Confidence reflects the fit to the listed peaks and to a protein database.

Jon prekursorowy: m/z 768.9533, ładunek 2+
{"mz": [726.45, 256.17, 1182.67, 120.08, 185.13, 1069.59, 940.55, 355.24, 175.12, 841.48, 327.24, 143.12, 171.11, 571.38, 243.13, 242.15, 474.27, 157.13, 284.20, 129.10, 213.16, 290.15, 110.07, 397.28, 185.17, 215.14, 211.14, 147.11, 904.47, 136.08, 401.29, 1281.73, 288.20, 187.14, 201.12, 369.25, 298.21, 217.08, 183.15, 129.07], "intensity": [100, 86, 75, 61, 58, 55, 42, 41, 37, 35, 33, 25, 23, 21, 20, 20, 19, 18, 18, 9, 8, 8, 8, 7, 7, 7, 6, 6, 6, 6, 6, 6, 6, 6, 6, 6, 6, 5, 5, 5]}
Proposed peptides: {"LAAVLEVDPVELLR": "99%"}
Elemental formula: C70H121N17O21; Theoretical neutral mass: 1535.8923 Da; Precursor mass error: -0.2 ppm; Bond coverage: 10 of 13; From protein: Transcriptional regulator, XRE family (Pden_0130, A1AYA3); Residues: 61-74; Residues whose order the peaks leave open: L1-A2, P9-E11
Fragment assignments: 143.12 is internal-AV-CO, 157.13 is a2, 171.11 is internal-AV, 175.12 is y1, 185.13 is b2, 185.17 is internal-VL-CO, 213.16 is internal-VL, 215.14 is internal-LE-CO, 242.15 is internal-AAV, 243.13 is internal-LE, 256.17 is b3, 284.20 is internal-AVL, 288.20 is y2, 327.24 is a4, 355.24 is b4, 401.29 is y3, 726.45 is y6, 841.48 is y7, 940.55 is y8, 1069.59 is y9, 1182.67 is y10

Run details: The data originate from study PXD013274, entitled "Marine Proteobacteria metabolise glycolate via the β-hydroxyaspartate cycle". Organism: Paracoccus denitrificans PD1222. Sample conditions: strain: PD1222; material: cells; time: mid-exponential phase; extract: SDS lysate, tryptic peptides (SP3). Protease: trypsin. MS instrument: Q Exactive.